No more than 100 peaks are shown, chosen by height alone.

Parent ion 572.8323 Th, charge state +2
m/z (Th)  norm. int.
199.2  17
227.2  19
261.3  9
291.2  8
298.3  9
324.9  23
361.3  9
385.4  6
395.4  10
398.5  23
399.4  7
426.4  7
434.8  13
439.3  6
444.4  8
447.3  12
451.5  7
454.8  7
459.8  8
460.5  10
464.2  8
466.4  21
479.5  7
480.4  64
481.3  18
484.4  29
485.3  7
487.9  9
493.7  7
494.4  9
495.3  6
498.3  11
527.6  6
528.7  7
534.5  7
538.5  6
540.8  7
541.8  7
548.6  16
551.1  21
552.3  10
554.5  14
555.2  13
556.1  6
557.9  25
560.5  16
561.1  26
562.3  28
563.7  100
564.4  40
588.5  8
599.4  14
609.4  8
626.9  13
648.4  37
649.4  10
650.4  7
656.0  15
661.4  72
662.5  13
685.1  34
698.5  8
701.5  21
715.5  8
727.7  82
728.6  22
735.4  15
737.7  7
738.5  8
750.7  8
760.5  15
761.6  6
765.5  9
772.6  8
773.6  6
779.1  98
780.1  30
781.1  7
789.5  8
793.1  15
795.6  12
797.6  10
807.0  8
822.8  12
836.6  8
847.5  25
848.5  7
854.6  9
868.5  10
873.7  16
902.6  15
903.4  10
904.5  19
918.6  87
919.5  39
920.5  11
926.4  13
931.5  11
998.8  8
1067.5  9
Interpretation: LLASVVDGVSGK (0.99)
Modified residues: none | Formula: C50H89N13O17 | Calculated monoisotopic mass: 1143.6499 Da | Precursor error: +0.1 ppm | Bonds covered: 7 of 11 | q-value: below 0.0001 | Precursor neutral mass: 1143.650 Da
Identified fragments:
291.2	y3 +SGK
447.3	y5 +GV
562.3	y6 +D
661.4	y7 +V
760.5	y8 +V
847.5	y9 +S
918.6	y10 +A
459.8	y10^2
227.2	b2 +LL
298.3	b3 +A
385.4	b4 +S
484.4	b5 +V
698.5	b7 +VD
854.6	b9 +GV
466.4	b5-H2O
836.6	b9-H2O
199.2	a2
563.7	prec-H2O^2
485.3	b5+i
662.5	y7+i
761.6	y8+i
848.5	y9+i
919.5	y10+i

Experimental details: Species in the dataset: Bathymodiolus thermophilus and Bathymodiolus azoricus. Sample details: material: gill tissue. The proteins had been digested by trypsin. Fragments were measured at unit resolution, so match them within 0.5 m/z.